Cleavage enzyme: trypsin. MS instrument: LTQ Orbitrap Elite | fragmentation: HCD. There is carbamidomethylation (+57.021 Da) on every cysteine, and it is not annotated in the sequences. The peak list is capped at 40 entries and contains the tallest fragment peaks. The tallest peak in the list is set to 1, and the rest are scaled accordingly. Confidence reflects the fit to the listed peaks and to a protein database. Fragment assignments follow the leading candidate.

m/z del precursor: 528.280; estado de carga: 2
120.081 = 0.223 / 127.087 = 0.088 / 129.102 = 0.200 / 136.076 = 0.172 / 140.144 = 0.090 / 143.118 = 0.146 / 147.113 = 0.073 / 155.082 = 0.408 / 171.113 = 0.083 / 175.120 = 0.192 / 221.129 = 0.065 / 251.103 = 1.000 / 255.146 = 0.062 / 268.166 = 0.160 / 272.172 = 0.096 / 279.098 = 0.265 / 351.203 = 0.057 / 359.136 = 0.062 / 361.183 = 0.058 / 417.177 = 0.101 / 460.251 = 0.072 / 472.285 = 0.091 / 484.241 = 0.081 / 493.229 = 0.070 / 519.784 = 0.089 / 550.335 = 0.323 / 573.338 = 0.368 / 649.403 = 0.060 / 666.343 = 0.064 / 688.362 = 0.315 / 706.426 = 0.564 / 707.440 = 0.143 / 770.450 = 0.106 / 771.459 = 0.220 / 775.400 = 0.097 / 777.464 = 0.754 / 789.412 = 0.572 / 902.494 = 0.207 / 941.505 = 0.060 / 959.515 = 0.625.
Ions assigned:
175.120	y1 +R
550.335	y4 +YVL
649.403	y5 +V
706.426	y6 +G
777.464	y7 +A
279.098	b2 +DY
251.103	a2
136.076	imm(Y)
Ranked matches: {"DYAGVYVLR": "high"}
Modified residues: none
Elemental formula: C49H74N12O14
Theoretical neutral mass: 1054.5447 Da
Matched intensity: 39%
Bonds covered: 5 of 8
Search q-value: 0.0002
Order not fixed by the main ion series: D1-Y2, Y6-L8